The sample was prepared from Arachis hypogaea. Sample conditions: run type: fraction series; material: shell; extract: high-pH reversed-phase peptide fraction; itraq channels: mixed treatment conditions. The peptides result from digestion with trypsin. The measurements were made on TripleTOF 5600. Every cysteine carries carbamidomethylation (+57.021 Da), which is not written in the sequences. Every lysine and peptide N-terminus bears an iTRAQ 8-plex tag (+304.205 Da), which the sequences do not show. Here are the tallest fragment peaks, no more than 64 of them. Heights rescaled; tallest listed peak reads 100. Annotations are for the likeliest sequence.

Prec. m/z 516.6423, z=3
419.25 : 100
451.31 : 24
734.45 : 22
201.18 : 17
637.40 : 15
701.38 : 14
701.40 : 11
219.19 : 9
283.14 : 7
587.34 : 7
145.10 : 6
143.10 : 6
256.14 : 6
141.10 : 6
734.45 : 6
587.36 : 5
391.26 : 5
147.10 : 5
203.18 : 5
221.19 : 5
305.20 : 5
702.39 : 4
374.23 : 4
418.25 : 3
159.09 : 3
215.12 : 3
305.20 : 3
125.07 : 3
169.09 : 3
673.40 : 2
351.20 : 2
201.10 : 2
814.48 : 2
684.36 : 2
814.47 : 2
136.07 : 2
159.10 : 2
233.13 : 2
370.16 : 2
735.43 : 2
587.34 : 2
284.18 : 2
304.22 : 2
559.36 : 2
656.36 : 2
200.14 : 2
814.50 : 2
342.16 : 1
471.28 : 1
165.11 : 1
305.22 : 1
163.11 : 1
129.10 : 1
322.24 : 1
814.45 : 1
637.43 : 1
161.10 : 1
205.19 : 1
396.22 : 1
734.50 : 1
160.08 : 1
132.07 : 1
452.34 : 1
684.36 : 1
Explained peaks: 451.31 y1 +K; 637.40 y2 +W; 734.45 y3 +P; 419.25 b1 +N; 587.34 b3 +PA; 701.38 b4 +N; 814.47 b5 +L; 684.36 b4-17; 391.26 a1; 283.14 int(PAN); 396.22 int(PANL)
Assignment: NPANLPWK - 99%
Modified residues: only the fixed ones
Formula: C58[13C]14H114N18[15N]2O17
Monoisotopic mass: 1546.9081 Da
Precursor mass error: -2.0 ppm
Share of listed intensity explained: 48%